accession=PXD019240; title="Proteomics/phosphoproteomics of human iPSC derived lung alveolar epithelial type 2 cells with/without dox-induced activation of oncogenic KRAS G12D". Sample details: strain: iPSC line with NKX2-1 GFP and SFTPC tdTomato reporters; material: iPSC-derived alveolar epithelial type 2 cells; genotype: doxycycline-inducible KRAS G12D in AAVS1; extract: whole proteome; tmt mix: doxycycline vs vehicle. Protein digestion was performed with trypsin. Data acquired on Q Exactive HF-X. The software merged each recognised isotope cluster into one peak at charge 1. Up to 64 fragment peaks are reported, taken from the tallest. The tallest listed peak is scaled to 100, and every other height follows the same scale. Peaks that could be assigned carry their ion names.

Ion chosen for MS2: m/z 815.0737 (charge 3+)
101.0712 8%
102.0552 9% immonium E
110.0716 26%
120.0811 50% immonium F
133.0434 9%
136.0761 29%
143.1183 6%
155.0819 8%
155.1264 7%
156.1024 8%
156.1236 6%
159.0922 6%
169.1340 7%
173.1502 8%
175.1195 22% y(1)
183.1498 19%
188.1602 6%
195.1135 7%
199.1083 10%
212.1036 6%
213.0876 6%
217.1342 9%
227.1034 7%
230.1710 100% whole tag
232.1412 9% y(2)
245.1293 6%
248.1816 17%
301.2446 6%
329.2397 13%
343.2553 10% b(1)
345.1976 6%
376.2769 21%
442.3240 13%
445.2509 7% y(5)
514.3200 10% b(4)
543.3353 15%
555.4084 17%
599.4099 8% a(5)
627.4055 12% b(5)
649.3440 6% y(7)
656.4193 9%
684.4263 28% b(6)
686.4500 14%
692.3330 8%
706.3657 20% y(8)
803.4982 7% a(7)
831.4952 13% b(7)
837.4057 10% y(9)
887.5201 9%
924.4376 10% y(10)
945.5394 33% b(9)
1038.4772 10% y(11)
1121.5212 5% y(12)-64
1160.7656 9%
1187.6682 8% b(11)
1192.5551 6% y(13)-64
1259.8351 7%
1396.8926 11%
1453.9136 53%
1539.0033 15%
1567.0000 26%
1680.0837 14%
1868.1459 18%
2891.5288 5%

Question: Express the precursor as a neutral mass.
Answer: Result 2442.199 Da; calc: (m/z − 1.00728) × 3.

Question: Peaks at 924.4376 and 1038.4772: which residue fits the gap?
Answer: Observed difference: 114.0396. Matching residue: asparagine (N). Residue mass: 114.0429.

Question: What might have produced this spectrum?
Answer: [TMT6plex]-IGGGIGFGGLEAM[Oxidation]NSMGGFGGVGR
Probability: 0.99

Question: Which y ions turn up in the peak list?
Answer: y1, y2, y5, y7, y8, y9, y10 and y11.